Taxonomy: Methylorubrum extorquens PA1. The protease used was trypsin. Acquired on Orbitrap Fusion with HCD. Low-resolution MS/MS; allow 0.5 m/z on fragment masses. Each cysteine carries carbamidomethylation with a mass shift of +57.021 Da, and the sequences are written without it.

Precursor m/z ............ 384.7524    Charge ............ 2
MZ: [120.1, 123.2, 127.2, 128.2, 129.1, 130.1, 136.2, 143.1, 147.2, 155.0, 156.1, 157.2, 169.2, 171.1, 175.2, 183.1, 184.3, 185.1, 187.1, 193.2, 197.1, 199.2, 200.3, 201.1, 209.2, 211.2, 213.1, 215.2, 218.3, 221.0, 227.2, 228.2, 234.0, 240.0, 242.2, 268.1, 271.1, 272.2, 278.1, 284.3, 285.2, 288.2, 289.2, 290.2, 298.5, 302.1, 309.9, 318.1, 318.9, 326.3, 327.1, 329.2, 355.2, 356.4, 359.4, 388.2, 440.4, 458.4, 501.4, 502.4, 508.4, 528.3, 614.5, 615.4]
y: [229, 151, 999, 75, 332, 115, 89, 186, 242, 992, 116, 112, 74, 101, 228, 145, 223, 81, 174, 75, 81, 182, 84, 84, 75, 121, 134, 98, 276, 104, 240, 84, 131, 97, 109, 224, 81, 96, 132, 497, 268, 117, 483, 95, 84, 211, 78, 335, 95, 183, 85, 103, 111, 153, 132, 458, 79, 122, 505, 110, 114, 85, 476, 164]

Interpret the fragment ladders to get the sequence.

The 2+ precursor ion, m/z 384.7524, has neutral mass 767.490 Da.

y-ion series, C-terminus onward, starting at 19.018 (water plus a proton):
y1 147.2: +128.2 = K/Q
y2 218.3: +71.1 = A
y3 289.2: +70.9 = A
y4 388.2: +99.0 = V
y5 501.4: +113.2 = L/I
y6 614.5: +113.1 = L/I
Last y ion to whole peptide (MH+): 154.0 = a gap consistent with G + P

b fragments, read from the N-terminus, starting with one proton (1.007):
b2 155.0: +154.0 = a gap consistent with G + P
b3 268.1: +113.1 = L/I

Result: [154.0]LLVAA(K/Q), incomplete where a mass is shown. Read L as L or I.

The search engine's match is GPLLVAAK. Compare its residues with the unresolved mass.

GP weighs 154.074, for the gap of 154.0.
Its calculated mass is 767.491 Da, and the precursor gives 767.490.

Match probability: 99%
What each peak is:
127.2 a2
129.1 y1-18
147.2 y1
155.0 b2
218.3 y2
268.1 b3
272.2 y3-17
289.2 y3
356.4 y7^2+
388.2 y4
501.4 y5
502.4 y5 iso1
614.5 y6
615.4 y6 iso1